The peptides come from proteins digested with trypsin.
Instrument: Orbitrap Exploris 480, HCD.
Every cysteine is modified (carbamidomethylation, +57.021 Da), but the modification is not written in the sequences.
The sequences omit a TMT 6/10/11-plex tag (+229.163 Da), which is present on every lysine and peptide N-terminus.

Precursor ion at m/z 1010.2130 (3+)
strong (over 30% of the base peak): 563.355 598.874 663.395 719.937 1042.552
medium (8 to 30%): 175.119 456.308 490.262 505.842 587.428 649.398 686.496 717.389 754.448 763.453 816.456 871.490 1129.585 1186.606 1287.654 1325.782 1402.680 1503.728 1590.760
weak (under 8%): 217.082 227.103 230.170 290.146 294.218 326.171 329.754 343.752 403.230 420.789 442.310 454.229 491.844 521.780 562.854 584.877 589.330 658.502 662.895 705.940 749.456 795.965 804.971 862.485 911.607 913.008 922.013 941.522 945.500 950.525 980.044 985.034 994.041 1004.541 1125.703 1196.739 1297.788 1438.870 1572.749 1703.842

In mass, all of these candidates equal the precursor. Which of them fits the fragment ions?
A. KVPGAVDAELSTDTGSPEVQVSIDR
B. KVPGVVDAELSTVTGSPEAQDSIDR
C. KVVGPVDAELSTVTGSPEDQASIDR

A: KVPGAVDAELSTDTGSPEVQVSIDR. Per candidate, the matched b and y ions number 38 for A, 9 for B and 8 for C.

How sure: 0.99
Fragment ions:
175.12: y1
217.08: internal-TD
227.10: internal-PE
230.17: tag ion
290.15: y2
294.22: b1(2+)
326.17: internal-PEV
343.75: b2(2+)
403.23: y3
420.79: b4(2+)
454.23: internal-PEVQ
456.31: b5(2+)
490.26: y4
505.84: b6(2+)
521.78: y9(2+)
563.36: b7(2+)
587.43: b1
589.33: y5
598.87: b8(2+)
658.50: a2
663.40: b9(2+)
686.50: b2
717.39: y6
719.94: b10(2+)
754.45: b11-H2O(2+)
763.45: b11(2+)
804.97: b12-H2O(2+)
816.46: y7
862.49: b13-H2O(2+)
871.49: b13(2+)
911.61: b5
913.01: b14-H2O(2+)
922.01: b14(2+)
941.52: b15-H2O(2+)
945.50: y8
950.53: b15(2+)
985.03: b16-H2O(2+)
994.04: b16(2+)
1004.54: precursor-NH3(3+)
1042.55: y9
1125.70: b7
1129.59: y10
1186.61: y11
1196.74: b8
1287.65: y12
1297.79: a9
1325.78: b9
1402.68: y13
1438.87: b10
1503.73: y14
1572.75: y15-H2O
1590.76: y15
1703.84: y16